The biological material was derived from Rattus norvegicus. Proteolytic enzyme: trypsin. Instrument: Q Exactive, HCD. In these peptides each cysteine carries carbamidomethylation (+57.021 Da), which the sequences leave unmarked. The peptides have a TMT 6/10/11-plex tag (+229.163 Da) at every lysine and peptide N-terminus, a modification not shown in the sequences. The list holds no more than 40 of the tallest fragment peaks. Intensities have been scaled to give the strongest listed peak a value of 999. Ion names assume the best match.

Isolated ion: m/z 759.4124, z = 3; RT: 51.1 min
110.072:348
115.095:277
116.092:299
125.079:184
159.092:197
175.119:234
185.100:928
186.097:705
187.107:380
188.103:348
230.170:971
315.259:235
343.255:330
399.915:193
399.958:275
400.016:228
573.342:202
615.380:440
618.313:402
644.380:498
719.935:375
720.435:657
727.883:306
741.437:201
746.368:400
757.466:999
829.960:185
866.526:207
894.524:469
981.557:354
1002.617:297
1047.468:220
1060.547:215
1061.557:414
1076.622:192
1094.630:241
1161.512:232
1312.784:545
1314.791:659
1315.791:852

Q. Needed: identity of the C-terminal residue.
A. Arginine, R.

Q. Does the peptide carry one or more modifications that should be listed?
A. No, there is none to report.

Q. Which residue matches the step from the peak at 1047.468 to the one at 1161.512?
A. The step is 114.044; asparagine (N) has residue mass 114.043 and matches it.

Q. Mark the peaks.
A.
175.12 y1 +R
1002.62 y7
615.38 y9++ +NL
829.96 y12++ +QWD
343.26 b1 +I
618.31 b3 +CD
746.37 b4 +Q
1047.47 b6 +WD
1161.51 b7 +N
315.26 a1
159.09 immonium W
230.17 cleaved tag

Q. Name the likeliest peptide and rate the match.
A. {"ICDQWDNLGALTQKR": 0.99}